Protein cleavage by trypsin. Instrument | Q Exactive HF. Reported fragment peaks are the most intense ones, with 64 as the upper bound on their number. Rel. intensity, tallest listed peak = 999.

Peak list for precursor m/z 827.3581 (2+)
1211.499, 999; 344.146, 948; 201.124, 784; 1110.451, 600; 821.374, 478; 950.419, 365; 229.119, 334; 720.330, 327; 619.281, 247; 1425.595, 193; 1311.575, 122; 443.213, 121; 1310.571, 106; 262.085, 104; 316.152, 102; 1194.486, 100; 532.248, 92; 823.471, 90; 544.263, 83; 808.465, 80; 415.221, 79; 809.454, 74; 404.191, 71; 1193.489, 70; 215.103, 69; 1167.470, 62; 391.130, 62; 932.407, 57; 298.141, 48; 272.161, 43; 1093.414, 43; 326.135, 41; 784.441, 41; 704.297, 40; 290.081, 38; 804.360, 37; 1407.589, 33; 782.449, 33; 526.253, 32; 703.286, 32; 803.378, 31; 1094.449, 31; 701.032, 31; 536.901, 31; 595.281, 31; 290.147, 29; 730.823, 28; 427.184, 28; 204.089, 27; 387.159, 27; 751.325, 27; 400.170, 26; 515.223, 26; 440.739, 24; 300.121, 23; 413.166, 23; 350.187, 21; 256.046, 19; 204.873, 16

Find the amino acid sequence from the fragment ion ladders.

Precursor neutral mass is 1652.702 Da (m/z 827.3581, charge state 2+).

Reading from the C-terminal end, the y series starts at water plus a proton (19.018):
y2 290.147: +271.129 = a gap that could be D + R
y3 404.191: +114.044 = N
y4 532.248: +128.057 = Q
y5 619.281: +87.033 = S
y6 720.330: +101.049 = T
y7 821.374: +101.044 = T
y8 950.419: +129.045 = E
y9 1110.451: +160.032 = C(+57.02)
y10 1211.499: +101.048 = T
y11 1310.571: +99.072 = V
y12 1425.595: +115.024 = D
Difference between MH+ and the last y ion: 228.11 = a gap that could be D + L/I, or E + V

Here is the b series, read from the N-terminus and starting from a proton (1.007):
b2 229.119: +228.112 = a gap that could be D + L/I, or E + V, or M + P
b3 344.146: +115.027 = D
b4 443.213: +99.067 = V
b5 544.263: +101.050 = T
b6 704.297: +160.034 = C(+57.02)

Together the steps give {228.112}DVTC[+57.0215]ETTSQN{271.129}, with each open stretch written as its mass.

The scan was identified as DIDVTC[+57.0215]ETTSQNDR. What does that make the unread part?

228.112: DI, 228.111 by calculation
271.129: DR, 271.128 by calculation
Calculated mass 1652.695 Da; observed 1652.702 Da.

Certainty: 99%
Annotation: a2+ 201.124, int(DV) 215.103, b2+ 229.119, int(TC[+57.0215]) 262.085, int(C[+57.0215]E) 290.081, y2+ 290.147, a3+ 316.152, b3-H2O+ 326.135, b3+ 344.146, y3-NH3+ 387.159, int(TC[+57.0215]E) 391.130, y3+ 404.191, a4+ 415.221, b4+ 443.213, y4-NH3+ 515.223, b5-H2O+ 526.253, y4+ 532.248, b5+ 544.263, y5+ 619.281, b6+ 704.297, y6+ 720.330, y7+ 821.374, y8-H2O+ 932.407, y8+ 950.419, y9-NH3+ 1093.414, y9+ 1110.451, y10-H2O+ 1193.489, y10-H2O+ isotope 1194.486, y10+ 1211.499, y11+ 1310.571, y11+ isotope 1311.575, y12-H2O+ 1407.589, y12+ 1425.595